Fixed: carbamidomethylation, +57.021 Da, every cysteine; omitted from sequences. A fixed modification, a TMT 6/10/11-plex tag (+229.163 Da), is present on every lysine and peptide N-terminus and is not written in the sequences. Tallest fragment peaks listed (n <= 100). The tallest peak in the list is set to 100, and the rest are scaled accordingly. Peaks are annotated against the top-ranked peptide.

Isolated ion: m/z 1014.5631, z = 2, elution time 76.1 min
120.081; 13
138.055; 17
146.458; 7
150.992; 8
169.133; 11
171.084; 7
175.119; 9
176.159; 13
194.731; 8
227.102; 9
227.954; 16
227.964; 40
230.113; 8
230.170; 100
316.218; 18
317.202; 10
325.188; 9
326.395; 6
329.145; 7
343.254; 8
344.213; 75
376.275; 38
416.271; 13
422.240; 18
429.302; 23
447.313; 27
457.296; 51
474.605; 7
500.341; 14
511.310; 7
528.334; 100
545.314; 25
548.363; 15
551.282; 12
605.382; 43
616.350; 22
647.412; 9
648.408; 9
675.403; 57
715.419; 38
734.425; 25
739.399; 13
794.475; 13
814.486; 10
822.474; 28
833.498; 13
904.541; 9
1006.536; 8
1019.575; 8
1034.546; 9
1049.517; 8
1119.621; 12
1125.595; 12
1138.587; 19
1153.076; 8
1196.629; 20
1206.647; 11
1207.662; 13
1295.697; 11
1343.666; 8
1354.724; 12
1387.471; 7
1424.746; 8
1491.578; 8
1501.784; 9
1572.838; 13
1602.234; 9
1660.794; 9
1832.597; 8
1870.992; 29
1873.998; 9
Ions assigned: 528.33 b3; 230.17 whole tag; 344.21 b1; 675.40 b4; 457.30 b2; 605.38 y4; 376.28 y1; 822.47 b5; 447.31 y2; 734.43 y5; 429.30 a2; 316.22 a1; 548.36 y3; 500.34 a3; 794.48 a5; 833.50 y6; 120.08 imm. F; 1119.62 y9; 1206.65 y10; 904.54 y7; 647.41 a4; 230.11 int. GTA; 511.31 b3-NH3
Best hit: NLAFFSTNAVEGTAK (confident, 99%)
Formula: C86[13C]8H148N20[15N]2O27 | Calculated mass: 2027.1093 Da | Precursor error: +1.1 ppm | Matched intensity: 54% | Bond coverage: 13 of 14 | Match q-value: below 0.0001 | Neutral mass: 2027.112 Da | Order not shown by the fragments: T7-N8

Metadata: In terms of species, the sample is from Drosophila melanogaster. Conditions of this sample: material: embryos; time: 18-24 h after egg laying; extract: anti-HA immunoprecipitation; mixed conditions: BRWD3-HA IP and Oregon-R control IP, 3 replicates each. Digestion was done with trypsin. The instrument was Orbitrap Fusion, and the fragmentation method was HCD.